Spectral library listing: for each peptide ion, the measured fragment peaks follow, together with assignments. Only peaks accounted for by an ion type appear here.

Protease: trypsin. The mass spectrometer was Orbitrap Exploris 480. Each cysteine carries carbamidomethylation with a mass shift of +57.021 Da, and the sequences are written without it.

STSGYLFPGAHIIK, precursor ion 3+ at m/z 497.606
110.071	32 (Imm-H)
120.081	458 (Imm-F)
129.102	57 (y1-H2O)
130.086	43 (y1-NH3)
136.076	264 (Imm-Y)
147.113	68 (y1)
161.092	149 (a2)
171.076	68 (b2-H2O)
189.087	108 (b2)
193.097	25 (GY-CO internal)
221.092	34 (GY internal)
233.165	47 (LF-CO internal)
249.160	31 (YL-CO internal)
251.151	30 (HI internal)
258.109	28 (b3-H2O)
260.197	25 (y2)
261.160	17 (LF internal)
266.124	20 (GAH internal)
277.154	24 (YL internal)
290.114	22 (SGY-H2O internal)
308.124	191 (SGY internal)
315.130	18 (b4-H2O)
334.176	28 (GYL internal)
363.178	126 (PGAH internal)
379.209	28 (GAHI internal)
421.208	38 (SGYL internal)
476.261	246 (PGAHI internal)
478.194	32 (b5-H2O)
510.338	39 (y4)
589.345	131 (PGAHII internal)
638.397	130 (y6)
735.450	1000 (y7)
882.518	251 (y8)
995.601	55 (y9)
Conf.: 99%

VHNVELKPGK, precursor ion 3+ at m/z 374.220
110.071	406 (Imm-H)
129.102	1000 (y1-H2O)
130.086	142 (y1-NH3)
147.113	318 (y1)
151.097	40 (y3++)
155.081	31 (PG internal)
186.124	184 (y2-H2O)
204.134	197 (y2)
209.140	71 (a2)
214.119	65 (NV internal)
237.135	364 (b2)
242.187	60 (LK internal)
252.109	105 (HN internal)
283.176	77 (y3-H2O)
284.160	29 (y3-NH3)
301.187	788 (y3)
333.167	47 (b3-H2O)
343.160	59 (NVE internal)
351.177	318 (b3)
411.271	34 (y4-H2O)
422.249	36 (a4)
429.281	135 (y4)
450.245	149 (b4)
456.245	29 (NVEL internal)
480.219	186 (HNVE internal)
542.364	146 (y5)
579.288	144 (b5)
653.398	57 (y6-H2O)
671.408	146 (y6)
692.372	38 (b6)
770.474	48 (y7)
884.519	45 (y8)
1003.566	40 (y9-H2O)
1004.550	29 (y9-NH3)
1021.579	734 (y9)
Conf.: 99%

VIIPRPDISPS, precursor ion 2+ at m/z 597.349
185.165	378 (a2)
203.103	418 (y2)
213.160	352 (b2)
487.292	163 (b9-H2O++)
791.479	211 (b7)
868.451	1000 (y8)
904.563	128 (b8)
973.584	116 (b9-H2O)
981.538	429 (y9)
991.593	369 (b9)
Conf.: 99%

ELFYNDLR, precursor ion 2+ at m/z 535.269
120.081	1000 (Imm-F)
136.076	466 (Imm-Y)
175.119	205 (y1)
215.139	495 (a2)
225.124	61 (b2-H2O)
243.134	122 (b2)
271.178	43 (y2-NH3)
288.203	505 (y2)
403.231	86 (y3)
500.247	55 (y4-NH3)
517.273	363 (y4)
663.307	77 (y5-NH3)
680.336	716 (y5)
810.380	49 (y6-NH3)
827.404	870 (y6)
Conf.: 99%